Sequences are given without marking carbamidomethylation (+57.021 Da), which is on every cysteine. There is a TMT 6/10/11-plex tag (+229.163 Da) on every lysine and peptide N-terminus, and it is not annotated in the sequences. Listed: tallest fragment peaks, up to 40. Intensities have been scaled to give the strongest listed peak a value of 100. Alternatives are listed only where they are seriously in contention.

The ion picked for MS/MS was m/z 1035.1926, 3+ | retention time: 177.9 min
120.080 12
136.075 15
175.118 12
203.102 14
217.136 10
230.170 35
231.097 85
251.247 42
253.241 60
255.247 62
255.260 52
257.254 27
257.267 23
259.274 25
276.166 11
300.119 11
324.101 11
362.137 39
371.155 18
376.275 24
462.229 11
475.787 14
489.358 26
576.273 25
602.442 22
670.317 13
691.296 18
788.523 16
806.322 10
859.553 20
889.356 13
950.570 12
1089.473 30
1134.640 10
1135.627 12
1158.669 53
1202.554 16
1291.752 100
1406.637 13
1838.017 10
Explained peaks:
- 175.12: y1 +R
- 276.17: y2 +T
- 462.23: y4 +GE
- 576.27: y5 +N
- 691.30: y6 +D
- 806.32: y7 +D
- 950.57: b4
- 475.79: b4^2+
- 1291.75: b7 +LLD
- 1838.02: b12
- 889.36: y8-64
- 1089.47: y10-64
- 1202.55: y11-64
- 120.08: immonium F
- 230.17: whole tag
Leading candidate: KDFTLLDINDGFLSLM[+15.9949]DDNGETR
Assignment confidence: fairly high
Other candidates: none close
Modified residues: oxidation on M16
Chemical formula: C129[13C]8H217N31[15N]2O46S
Error: -0.8 ppm
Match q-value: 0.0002
Source protein: Translation initiation factor 5A (MGAL_10B070807, A0A8B6BUC5)
Position in protein: 90-112
Taxon: Mytilus galloprovincialis
Observed mass: 3102.556 Da
Stretches of unproven order: K1-T4, L5-D7, I8-F12, L13-M16, G20-E21

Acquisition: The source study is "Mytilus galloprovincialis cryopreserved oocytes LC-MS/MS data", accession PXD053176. Material from Mytilus galloprovincialis was analysed. The sample: material: oocytes; multiplexed conditions: seawater control, DMSO 1.5 M, ethylene glycol 1.5 M, each cryoprotectant with flash freezing or monitored slow freezing; fraction: 5. The protease here was trypsin. Tandem mass spectra were obtained on LTQ Orbitrap Elite.